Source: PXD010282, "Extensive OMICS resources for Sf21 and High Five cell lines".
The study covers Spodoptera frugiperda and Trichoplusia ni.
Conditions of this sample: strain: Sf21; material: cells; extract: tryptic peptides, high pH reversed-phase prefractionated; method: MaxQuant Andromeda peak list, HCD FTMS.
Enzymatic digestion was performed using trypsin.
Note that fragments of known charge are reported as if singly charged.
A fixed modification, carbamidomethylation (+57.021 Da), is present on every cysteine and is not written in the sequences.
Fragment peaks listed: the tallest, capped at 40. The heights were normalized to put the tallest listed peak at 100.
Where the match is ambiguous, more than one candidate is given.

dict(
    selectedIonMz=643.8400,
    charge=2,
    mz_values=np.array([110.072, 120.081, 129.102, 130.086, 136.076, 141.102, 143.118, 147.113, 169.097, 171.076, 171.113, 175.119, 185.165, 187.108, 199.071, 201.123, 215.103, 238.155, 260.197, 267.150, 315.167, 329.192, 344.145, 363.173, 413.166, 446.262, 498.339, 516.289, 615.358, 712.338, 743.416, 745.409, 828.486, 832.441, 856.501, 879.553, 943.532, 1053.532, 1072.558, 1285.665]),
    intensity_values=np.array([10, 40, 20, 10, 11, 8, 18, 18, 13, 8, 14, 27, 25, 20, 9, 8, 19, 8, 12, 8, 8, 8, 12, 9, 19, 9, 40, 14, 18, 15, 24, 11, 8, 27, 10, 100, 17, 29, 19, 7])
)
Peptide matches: {"[Formyl]-SVESLQVNVQR": "80%"}
Precursor neutral mass: 1285.665 Da
Marked peaks: 175.119 y1; 187.108 a2; 215.103 b2; 344.145 b3; 413.166 b4-H2O; 516.289 y4; 615.358 y5; 743.416 y6; 856.501 y7; 943.532 y8